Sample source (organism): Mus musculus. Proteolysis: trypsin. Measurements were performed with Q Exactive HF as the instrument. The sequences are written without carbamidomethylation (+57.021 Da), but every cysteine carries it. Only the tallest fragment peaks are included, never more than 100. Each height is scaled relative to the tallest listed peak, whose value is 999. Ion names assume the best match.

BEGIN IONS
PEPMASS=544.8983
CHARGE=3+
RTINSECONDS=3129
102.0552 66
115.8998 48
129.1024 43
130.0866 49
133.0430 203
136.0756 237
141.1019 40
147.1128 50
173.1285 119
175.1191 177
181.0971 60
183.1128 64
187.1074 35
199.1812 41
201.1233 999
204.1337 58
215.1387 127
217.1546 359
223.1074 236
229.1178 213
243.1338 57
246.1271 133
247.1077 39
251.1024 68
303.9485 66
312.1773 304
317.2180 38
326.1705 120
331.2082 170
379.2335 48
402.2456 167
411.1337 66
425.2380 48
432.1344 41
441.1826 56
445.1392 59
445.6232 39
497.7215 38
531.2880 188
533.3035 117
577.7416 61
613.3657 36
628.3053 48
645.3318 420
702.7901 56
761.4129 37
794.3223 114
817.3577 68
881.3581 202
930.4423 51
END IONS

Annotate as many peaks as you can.
133.0430: C(cam) immonium, 136.0756: Y immonium, 175.1191: y1, 201.1233: a2, 229.1178: b2, 312.1773: y2, 411.1337: int SYC, 441.1826: y7++, 497.7215: y8++, 577.7416: y9++, 702.7901: y11++, 794.3223: y6, 817.3577: y7-CH4SO, 881.3581: y7, 930.4423: y8-CH4SO

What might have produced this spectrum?
DLSYCLSGM[Oxidation]YDHR
Certainty: very high